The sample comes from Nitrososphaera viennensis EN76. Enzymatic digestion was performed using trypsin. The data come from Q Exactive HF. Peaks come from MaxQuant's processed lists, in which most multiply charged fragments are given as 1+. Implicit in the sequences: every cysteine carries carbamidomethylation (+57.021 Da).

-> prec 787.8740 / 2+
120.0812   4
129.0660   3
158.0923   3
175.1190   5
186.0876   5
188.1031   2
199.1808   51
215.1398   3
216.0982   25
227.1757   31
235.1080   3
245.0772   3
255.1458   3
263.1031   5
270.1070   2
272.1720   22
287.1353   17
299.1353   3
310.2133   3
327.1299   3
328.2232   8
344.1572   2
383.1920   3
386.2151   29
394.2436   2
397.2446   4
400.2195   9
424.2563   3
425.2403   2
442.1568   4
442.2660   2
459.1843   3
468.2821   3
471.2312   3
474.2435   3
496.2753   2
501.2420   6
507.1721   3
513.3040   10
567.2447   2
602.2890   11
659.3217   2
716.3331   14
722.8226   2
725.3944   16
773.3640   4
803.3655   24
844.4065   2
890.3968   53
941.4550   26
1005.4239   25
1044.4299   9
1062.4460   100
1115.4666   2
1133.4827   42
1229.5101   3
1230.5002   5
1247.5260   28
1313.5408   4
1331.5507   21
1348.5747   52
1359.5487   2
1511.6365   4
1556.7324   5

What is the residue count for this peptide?
Peptide length = 15 residues.

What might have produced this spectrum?
LITNAGDSSNTDNPR [0.99]

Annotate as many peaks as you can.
{"129.07": "AG internal", "158.09": "y(1)-NH3", "175.12": "y(1)", "186.09": "NA internal", "188.10": "TN-CO internal", "199.18": "a(2)", "215.14": "IT internal", "216.10": "TN internal", "227.18": "b(2)", "255.15": "y(2)-NH3", "272.17": "y(2)", "287.14": "TNA internal", "310.21": "b(3)-H2O", "327.13": "DNP internal", "328.22": "b(3)", "344.16": "TNAG internal", "386.22": "y(3)", "400.22": "ITNA internal", "424.26": "b(4)-H2O", "425.24": "b(4)-NH3", "442.27": "b(4)", "496.28": "b(5)-NH3", "501.24": "y(4)", "513.30": "b(5)", "567.24": "y(11)++", "602.29": "y(5)", "716.33": "y(6)", "722.82": "y(14)-NH3++", "803.37": "y(7)", "890.40": "y(8)", "1005.42": "y(9)", "1044.43": "y(10)-H2O", "1062.45": "y(10)", "1115.47": "y(11)-H2O", "1133.48": "y(11)", "1229.51": "y(12)-H2O", "1230.50": "y(12)-NH3", "1247.53": "y(12)", "1331.55": "y(13)-NH3", "1348.57": "y(13)"}